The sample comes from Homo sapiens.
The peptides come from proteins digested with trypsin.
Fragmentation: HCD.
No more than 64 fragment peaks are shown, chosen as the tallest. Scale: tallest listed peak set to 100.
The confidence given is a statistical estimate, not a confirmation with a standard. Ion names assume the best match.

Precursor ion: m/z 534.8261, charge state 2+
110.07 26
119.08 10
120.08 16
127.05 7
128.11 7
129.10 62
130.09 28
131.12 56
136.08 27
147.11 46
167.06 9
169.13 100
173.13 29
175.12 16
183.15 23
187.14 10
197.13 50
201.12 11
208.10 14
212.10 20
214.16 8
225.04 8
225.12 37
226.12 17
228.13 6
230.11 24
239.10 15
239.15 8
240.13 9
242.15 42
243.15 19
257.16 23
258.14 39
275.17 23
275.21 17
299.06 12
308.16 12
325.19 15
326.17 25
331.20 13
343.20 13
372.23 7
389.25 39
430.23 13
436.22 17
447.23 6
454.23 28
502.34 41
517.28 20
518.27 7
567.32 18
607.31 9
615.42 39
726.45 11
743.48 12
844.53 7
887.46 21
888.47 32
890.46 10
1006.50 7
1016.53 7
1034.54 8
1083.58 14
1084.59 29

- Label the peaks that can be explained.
  129.10 -> y1-H2O | 130.09 -> y1-NH3 | 147.11 -> y1 | 197.13 -> a2 | 208.10 -> b2-NH3 | 225.12 -> b2 | 275.21 -> y2 | 308.16 -> b3-H2O | 325.19 -> int(LTQ-H2O) | 326.17 -> b3 | 343.20 -> int(LTQ) | 372.23 -> y3-NH3 | 389.25 -> y3 | 436.22 -> b4-H2O | 454.23 -> b4 | 502.34 -> y4 | 567.32 -> b5 | 615.42 -> y5 | 726.45 -> y6-NH3 | 743.48 -> y6 | 844.53 -> y7

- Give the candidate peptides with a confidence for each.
  [Gln->pyro-Glu]-QLTQLINKK - very strong, 99%

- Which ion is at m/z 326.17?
  m/z 326.17, ion b3, the first 3 residues (QLT), charge 1+.